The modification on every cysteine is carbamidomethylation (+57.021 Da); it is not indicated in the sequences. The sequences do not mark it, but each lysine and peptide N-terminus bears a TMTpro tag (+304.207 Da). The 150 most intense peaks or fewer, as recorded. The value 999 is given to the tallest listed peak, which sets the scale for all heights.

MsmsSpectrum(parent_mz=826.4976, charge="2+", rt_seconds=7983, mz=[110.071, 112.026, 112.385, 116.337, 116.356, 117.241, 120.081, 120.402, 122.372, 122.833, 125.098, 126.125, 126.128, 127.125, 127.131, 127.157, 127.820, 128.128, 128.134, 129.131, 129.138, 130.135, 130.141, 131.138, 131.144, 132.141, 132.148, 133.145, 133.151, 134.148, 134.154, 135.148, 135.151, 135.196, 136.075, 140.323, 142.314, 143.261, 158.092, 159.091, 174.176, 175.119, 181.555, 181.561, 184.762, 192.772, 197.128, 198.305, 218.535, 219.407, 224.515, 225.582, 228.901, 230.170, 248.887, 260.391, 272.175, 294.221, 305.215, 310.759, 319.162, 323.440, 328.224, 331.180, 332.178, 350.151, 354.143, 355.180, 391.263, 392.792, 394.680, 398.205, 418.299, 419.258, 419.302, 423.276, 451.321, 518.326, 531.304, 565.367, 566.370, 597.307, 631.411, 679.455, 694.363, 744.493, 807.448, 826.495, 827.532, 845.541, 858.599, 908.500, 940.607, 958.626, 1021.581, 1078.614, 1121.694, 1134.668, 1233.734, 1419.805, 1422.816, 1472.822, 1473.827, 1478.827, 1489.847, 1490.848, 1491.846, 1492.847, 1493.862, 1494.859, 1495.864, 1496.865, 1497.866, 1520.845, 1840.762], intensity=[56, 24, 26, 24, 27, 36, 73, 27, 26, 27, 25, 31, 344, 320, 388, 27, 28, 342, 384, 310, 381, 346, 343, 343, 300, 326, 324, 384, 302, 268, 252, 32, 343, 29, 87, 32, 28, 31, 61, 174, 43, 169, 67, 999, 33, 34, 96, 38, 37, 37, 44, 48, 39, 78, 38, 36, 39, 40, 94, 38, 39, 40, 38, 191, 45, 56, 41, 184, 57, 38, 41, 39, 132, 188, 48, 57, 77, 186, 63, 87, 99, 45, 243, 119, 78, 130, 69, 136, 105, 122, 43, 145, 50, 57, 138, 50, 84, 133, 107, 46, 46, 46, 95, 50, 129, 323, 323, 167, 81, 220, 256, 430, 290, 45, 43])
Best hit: NVLITLYWLGR
Probability: 99%
Formula: C73[13C]7H127N17[15N]2O18 | Precursor mass error: +1.5 ppm | Matched intensity: 57% | Backbone bonds with an ion: 8 of 10 | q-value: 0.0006 | Species: Homo sapiens | Neutral mass: 1650.981 Da
Peak assignments: 126.125 = reporter ion, 126.128 = reporter ion, 127.125 = reporter ion, 127.131 = reporter ion, 128.128 = reporter ion, 128.134 = reporter ion, 129.131 = reporter ion, 129.138 = reporter ion, 130.135 = reporter ion, 130.141 = reporter ion, 131.138 = reporter ion, 131.144 = reporter ion, 132.141 = reporter ion, 132.148 = reporter ion, 133.145 = reporter ion, 133.151 = reporter ion, 134.148 = reporter ion, 134.154 = reporter ion, 135.148 = reporter ion, 135.151 = reporter ion, 136.075 = imm Y, 158.092 = y1-NH3, 159.091 = imm W, 175.119 = y1, 305.215 = tag ion, 328.224 = LIT internal, 391.263 = a1, 419.258 = b1, 518.326 = b2, 531.304 = y4, 631.411 = b3, 694.363 = y5, 744.493 = b4, 807.448 = y6, 826.495 = precursor^2, 845.541 = b5, 908.500 = y7, 940.607 = b6-H2O, 958.626 = b6, 1021.581 = y8, 1121.694 = b7, 1134.668 = y9, 1233.734 = y10

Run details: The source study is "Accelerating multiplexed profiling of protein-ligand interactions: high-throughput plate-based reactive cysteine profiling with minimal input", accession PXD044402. Sampled organism(s): Homo sapiens. Conditions of this sample: strain: HEK293T; material: cell lysate; extract: DBIA-labelled cysteine peptides, streptavidin enrichment. Proteins were subjected to digestion with trypsin. Setup: Orbitrap Eclipse, HCD.